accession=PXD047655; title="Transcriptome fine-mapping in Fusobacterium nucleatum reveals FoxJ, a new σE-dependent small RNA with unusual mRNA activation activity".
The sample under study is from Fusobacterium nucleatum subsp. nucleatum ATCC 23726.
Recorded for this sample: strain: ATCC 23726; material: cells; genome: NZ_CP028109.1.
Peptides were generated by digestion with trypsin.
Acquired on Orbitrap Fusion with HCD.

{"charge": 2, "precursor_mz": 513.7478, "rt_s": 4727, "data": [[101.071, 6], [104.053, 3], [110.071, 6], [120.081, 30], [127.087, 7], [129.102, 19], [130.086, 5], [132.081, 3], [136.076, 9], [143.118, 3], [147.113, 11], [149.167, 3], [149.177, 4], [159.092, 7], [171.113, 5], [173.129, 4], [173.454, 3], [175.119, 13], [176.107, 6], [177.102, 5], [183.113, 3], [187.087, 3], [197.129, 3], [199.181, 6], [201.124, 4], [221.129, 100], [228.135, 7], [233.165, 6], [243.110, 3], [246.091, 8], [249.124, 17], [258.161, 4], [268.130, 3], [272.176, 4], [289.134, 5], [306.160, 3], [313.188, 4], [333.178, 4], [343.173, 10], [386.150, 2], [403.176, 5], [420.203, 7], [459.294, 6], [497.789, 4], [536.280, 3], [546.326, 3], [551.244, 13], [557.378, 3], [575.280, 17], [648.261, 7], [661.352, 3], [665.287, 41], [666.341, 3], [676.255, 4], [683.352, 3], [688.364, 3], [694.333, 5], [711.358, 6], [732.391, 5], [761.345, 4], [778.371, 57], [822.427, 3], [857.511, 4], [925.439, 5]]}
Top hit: TFLNMNMR (99%)
Modified residues: none; Formula: C43H71N13O12S2; Calculated mass: 1025.4787 Da; Mass error: +2.3 ppm; Matched intensity: 58%; Cleavages seen: 7 of 7
Fragment ions:
imm M	104.053
imm F	120.081
y1	175.119
a2	221.129
internal-LN	228.135
internal-NM	246.091
b2	249.124
y2-NH3	289.134
y2	306.160
y3-NH3	403.176
y3	420.203
y4	551.244
y5-NH3	648.261
y5	665.287
y6-NH3	761.345
y6	778.371
y7	925.439
Probable co-eluting peptide: RADGFFKPTSIVADGQTLK [z=4] - y1 147.113, b3 343.173, y5 546.326, y6 661.352, b6 694.333, y7 732.391, b7 822.427